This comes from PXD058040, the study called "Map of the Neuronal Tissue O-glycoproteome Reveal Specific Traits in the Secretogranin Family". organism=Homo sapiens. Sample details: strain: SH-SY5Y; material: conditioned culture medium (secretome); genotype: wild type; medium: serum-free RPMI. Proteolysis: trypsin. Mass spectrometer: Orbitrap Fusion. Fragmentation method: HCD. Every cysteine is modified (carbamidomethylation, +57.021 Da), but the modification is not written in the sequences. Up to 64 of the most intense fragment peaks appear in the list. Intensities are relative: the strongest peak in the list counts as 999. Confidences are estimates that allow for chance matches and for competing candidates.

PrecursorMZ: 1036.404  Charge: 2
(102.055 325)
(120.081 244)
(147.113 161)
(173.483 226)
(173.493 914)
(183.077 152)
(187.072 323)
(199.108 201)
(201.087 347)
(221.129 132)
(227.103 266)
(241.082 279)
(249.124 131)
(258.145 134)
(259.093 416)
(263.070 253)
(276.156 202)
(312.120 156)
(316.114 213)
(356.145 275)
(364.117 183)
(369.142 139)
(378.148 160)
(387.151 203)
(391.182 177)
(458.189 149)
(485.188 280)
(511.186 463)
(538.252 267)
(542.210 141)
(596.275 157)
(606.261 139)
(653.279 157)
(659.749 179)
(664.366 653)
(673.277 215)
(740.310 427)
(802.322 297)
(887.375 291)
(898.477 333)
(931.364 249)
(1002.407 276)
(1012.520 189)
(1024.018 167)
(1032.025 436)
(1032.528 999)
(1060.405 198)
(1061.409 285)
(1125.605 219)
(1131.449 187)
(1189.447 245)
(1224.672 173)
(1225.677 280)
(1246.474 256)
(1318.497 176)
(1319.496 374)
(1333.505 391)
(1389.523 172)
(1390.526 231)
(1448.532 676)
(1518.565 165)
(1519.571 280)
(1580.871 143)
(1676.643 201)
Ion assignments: 147.11 is y1, 276.16 is y2, 391.18 is y3, 538.25 is y4, 653.28 is y5, 740.31 is y6, 887.38 is y7, 1002.41 is y8, 1131.45 is y9, 1246.47 is y10, 1333.51 is y11, 1448.53 is y12, 1676.64 is y14, 249.12 is b2, 511.19 is b4, 258.15 is y2-H2O, 378.15 is b3-H2O, 606.26 is b5-H2O, 221.13 is a2, 364.12 is internal TM(ox)D, 102.06 is imm. E, 120.08 is imm. F
Possible sequences:
1. FTM(ox)DLDSDEDFSDFDEK (0.99)
Theoretical neutral mass: 2070.7888 Da
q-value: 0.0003
Protein match: DNA topoisomerase 2-alpha (TOP2A, P11388)
Neutral mass: 2070.793 Da
Order taken from the database: F1-T2
Likely also present: REEEEEEEEEAEAGEEAVPEEEGPTVVLNPHPSLGYK (4+, m/z 1034.97): 664.37 is y6, 673.28 is b5, 802.32 is b6, 898.48 is y8, 931.36 is b7, 1012.52 is y9, 1060.41 is b8, 1125.61 is y10, 1189.45 is b9, 1224.67 is y11, 1318.50 is b10, 1389.52 is b11, 1518.57 is b12